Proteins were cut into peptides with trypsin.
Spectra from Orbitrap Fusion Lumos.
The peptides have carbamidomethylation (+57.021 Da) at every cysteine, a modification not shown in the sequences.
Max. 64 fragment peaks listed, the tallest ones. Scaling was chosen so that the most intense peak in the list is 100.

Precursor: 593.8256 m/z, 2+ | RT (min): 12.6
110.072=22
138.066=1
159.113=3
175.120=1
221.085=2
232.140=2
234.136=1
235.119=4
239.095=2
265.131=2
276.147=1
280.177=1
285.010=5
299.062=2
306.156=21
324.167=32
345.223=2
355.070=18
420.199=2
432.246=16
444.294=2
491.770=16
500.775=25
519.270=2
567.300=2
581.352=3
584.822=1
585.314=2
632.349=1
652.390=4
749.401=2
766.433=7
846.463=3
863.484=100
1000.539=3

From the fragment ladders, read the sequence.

Precursor: m/z 593.8256; charge: 2+; neutral mass: 1185.637 Da.

y ladder, starting at 19.018 for water plus a proton, read from the C-terminus:
y1 175.120: +156.102 = R
y2 232.140: +57.020 = G
y3 345.223: +113.083 = L/I
y4 444.294: +99.071 = V
y5 581.352: +137.058 = H
y6 652.390: +71.038 = A
y7 766.433: +114.043 = N
y8 863.484: +97.051 = P
y9 1000.539: +137.055 = H
From the final y ion to the full peptide (MH+): 186.10 = a gap that may be S + V (this step gives no order)

Combined: {186.10}HPNAHVLGR. These steps give only the mass of each gap. L = Leu or Ile.

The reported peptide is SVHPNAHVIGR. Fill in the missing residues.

- SV: calculated 186.100, observed 186.10
Its calculated mass is 1185.637 Da, and the precursor gives 1185.637.

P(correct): 0.99
Ions assigned:
- 175.12: y1
- 232.14: y2
- 345.22: y3
- 444.29: y4
- 581.35: y5
- 652.39: y6
- 766.43: y7
- 863.48: y8
- 432.25: y8^2+
- 1000.54: y9
- 500.78: y9^2+
- 324.17: b3
- 749.40: y7-NH3
- 846.46: y8-NH3
- 306.16: b3-H2O
- 159.11: a2
- 584.82: prec-H2O^2+
- 585.31: prec-NH3^2+
- 235.12: internal HP
- 420.20: internal HPNA
- 519.27: internal PNAHV
- 632.35: internal PNAHVI
- 110.07: imm. H